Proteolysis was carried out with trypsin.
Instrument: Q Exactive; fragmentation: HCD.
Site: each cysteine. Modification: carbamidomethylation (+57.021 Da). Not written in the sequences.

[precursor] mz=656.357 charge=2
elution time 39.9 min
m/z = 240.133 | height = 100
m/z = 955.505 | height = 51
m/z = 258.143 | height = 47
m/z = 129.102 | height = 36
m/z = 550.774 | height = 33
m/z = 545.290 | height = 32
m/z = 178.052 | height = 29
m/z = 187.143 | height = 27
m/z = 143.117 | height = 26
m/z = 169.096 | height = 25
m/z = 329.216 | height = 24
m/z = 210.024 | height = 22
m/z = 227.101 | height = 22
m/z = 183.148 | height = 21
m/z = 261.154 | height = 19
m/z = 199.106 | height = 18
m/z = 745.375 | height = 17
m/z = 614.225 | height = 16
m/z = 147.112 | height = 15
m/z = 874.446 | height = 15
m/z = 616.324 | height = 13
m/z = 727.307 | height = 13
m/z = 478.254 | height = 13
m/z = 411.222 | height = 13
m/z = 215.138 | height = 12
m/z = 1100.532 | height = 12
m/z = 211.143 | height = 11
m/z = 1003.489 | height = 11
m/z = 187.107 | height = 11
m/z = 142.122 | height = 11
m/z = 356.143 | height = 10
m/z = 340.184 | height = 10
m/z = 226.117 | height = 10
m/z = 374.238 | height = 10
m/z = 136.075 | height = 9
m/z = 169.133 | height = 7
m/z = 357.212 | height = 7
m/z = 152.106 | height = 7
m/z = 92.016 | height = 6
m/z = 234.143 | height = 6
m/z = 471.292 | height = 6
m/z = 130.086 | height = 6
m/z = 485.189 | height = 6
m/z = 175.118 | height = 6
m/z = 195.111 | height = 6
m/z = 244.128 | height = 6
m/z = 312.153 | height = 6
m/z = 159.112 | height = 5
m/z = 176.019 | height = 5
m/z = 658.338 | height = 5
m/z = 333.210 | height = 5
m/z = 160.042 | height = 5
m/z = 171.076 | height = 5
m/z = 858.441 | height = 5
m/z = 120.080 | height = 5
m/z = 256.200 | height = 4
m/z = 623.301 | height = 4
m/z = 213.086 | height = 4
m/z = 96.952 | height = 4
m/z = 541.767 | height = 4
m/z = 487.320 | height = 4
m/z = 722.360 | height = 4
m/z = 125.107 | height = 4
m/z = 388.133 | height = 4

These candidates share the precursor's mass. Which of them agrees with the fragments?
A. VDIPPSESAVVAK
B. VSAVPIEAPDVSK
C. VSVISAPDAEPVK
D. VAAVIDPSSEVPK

VSAVPIEAPDVSK, listed as B. Per candidate, the matched b and y ions number 2 for A, 12 for B, 3 for C and 1 for D.

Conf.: almost certain
Peak identities:
y1-H2O	129.102
y1-NH3	130.086
y1	147.112
a2	159.112
b2-H2O	169.096
b2	187.107
y2	234.143
b3-H2O	240.133
b3	258.143
internal PDV	312.153
a4	329.216
y3	333.210
internal PIE	340.184
b4	357.212
internal PIEA	411.222
y9^2	478.254
y5	545.290
y6	616.324
internal PIEAPD	623.301
y7	745.375
y8	858.441
y9	955.505